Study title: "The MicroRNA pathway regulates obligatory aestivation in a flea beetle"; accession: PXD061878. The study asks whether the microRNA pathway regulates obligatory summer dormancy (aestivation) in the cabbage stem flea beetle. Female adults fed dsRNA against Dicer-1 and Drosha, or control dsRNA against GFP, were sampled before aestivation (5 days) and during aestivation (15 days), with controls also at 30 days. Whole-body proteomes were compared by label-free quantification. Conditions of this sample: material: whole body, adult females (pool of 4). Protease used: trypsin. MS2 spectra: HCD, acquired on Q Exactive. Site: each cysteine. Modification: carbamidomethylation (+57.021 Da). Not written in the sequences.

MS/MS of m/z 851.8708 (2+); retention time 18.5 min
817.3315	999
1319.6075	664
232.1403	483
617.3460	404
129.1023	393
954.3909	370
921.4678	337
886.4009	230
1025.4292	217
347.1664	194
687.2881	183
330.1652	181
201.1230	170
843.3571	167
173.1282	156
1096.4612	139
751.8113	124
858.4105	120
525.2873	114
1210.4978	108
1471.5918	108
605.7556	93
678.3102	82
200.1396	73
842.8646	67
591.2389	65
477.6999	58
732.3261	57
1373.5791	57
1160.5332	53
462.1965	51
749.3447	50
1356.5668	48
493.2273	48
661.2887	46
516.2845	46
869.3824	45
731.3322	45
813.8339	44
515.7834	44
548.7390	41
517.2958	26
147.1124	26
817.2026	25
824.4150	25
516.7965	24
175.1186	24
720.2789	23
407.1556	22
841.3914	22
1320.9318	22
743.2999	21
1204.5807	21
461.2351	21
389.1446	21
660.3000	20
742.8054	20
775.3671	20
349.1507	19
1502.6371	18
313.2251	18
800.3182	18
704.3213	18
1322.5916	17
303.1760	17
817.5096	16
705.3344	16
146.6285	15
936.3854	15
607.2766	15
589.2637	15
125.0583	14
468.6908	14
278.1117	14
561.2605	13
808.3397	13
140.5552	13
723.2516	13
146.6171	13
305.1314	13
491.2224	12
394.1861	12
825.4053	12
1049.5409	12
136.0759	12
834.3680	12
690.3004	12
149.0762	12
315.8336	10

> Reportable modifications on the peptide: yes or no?
No.

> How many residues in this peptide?
Its length is 15 residues.

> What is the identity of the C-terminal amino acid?
Arginine, symbol R.

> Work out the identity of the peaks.
* 175.1186 = y1
* 232.1403 = y2
* 347.1664 = y3
* 462.1965 = y4
* 591.2389 = y5
* 720.2789 = y6
* 817.3315 = y7
* 954.3909 = y8
* 477.6999 = y8++
* 1025.4292 = y9
* 1096.4612 = y10
* 548.7390 = y10++
* 1210.4978 = y11
* 605.7556 = y11++
* 1373.5791 = y12
* 687.2881 = y12++
* 751.8113 = y13++
* 808.3397 = y14++
* 201.1230 = b2
* 330.1652 = b3
* 493.2273 = b4
* 607.2766 = b5
* 678.3102 = b6
* 749.3447 = b7
* 886.4009 = b8
* 1356.5668 = b12
* 1471.5918 = b13
* 936.3854 = y8-H2O
* 468.6908 = y8-H2O++
* 742.8054 = y13-H2O++
* 743.2999 = y13-NH3++
* 589.2637 = b5-H2O
* 660.3000 = b6-H2O
* 661.2887 = b6-NH3
* 731.3322 = b7-H2O
* 732.3261 = b7-NH3
* 869.3824 = b8-NH3
* 173.1282 = a2
* 858.4105 = a8
* 842.8646 = precursor-H2O++
* 843.3571 = precursor-NH3++
* 278.1117 = YN internal
* 349.1507 = YNA internal
* 389.1446 = EYN-H2O internal
* 394.1861 = NAAH internal
* 407.1556 = EYN internal
* 136.0759 = immonium Y

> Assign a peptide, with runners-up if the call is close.
SLEYNAAHPEEDDGR 99%